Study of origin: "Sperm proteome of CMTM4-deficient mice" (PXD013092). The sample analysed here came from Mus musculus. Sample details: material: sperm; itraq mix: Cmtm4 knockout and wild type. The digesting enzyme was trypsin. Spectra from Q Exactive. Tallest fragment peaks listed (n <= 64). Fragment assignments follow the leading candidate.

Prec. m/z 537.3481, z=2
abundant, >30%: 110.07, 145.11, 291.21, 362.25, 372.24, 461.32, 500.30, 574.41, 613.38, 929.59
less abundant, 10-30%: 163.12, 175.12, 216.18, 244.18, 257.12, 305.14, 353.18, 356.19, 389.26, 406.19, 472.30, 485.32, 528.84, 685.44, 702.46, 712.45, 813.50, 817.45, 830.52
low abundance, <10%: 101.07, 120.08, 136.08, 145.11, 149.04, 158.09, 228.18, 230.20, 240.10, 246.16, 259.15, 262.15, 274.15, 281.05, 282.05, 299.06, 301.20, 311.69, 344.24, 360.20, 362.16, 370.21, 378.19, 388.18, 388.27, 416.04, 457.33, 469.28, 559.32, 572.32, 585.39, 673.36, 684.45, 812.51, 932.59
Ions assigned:
y2 362.25
y1 291.21
cleaved tag 145.11
y3 461.32
b3 500.30
b2 372.24
y4 574.41
b4 613.38
y6 830.52
b1 244.18
y6-NH3 813.50
a1 216.18
y5 702.46
y5-NH3 685.44
prec-NH3 2+ 528.84
b5 712.45
a3 472.30
QQ internal 257.12
a4 585.39
a2 344.24
QQL internal 370.21
QQLV internal 469.28
a5 684.45
imm. Q 101.07
Plausible peptides:
  [iTRAQ4plex]-VQQLVAK[iTRAQ4plex] | firm
Chemical formula: C43[13C]6H88N12[15N]2O12 | Mass error: -2.9 ppm | Intensity explained: 61% | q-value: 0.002 | Source protein: Lipid droplet-regulating VLDL assembly factor AUP1 (Aup1, P70295) | Neutral mass: 1072.682 Da